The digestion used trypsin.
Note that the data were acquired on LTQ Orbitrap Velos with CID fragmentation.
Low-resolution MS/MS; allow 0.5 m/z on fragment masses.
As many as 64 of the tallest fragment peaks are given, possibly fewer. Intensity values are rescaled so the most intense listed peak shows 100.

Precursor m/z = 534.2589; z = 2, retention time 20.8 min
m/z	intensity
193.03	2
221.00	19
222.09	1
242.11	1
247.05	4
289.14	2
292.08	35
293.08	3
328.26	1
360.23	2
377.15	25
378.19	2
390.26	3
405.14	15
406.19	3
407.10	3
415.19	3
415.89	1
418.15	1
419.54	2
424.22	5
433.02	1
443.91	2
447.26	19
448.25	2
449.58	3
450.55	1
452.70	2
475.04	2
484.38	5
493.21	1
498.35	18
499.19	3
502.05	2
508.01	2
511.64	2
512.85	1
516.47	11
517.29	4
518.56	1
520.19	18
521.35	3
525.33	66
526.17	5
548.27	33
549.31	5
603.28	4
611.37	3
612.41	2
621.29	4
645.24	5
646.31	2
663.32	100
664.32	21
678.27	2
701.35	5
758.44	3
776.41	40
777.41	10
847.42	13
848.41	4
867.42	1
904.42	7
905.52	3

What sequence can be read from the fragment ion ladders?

The precursor has m/z 534.2589 and charge 2+, which gives a neutral mass of 1066.503 Da.

The y series goes from the C-terminus, and its starting value is water plus a proton (19.018):
y2 289.14: +270.12 = a mass that would fit N + R
y3 390.26: +101.12 = T
y4 447.26: +57.00 = G
y5 548.27: +101.01 = T
y6 663.32: +115.05 = D
y7 776.41: +113.09 = L/I
y8 847.42: +71.01 = A
y9 904.42: +57.00 = G
What is left from the last y ion to MH+: 163.09 = Y

b ions read from the N-terminal end; the starting point is a proton (1.007):
b2 221.00: +219.99 = a mass that would fit G + Y
b3 292.08: +71.08 = A
b4 405.14: +113.06 = L/I
b5 520.19: +115.05 = D
b6 621.29: +101.10 = T
b7 678.27: +56.98 = G
MH+ less water exceeds the last b ion by 371.23, corresponding to residues not identified by this step

Sequence with mass gaps: YGALDTGT<gap 270.12>. L = Leu or Ile.

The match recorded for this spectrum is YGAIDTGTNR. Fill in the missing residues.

NR weighs 270.144, for the gap of 270.12.
Peptide mass: 1066.504 Da (calculated).

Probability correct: 99%
Peak labels: y6 663.32; prec-H2O++ 525.33; y7 776.41; b3 292.08; y5 548.27; a4 377.15; y6 M+1 664.32; y4 447.26; b2 221.00; b5 520.19; b4 405.14; y8 847.42; y7 M+1 777.41; y9 904.42; y5 M+1 549.31; y6-H2O 645.24; y8++ 424.22; y8 M+1 848.41; b6 621.29; b6-H2O 603.28; y3 390.26; y7-H2O 758.44; b5 M+1 521.35; y9 M+1 905.52; b4 M+1 406.19; y4 M+1 448.25; y2 289.14; b7 678.27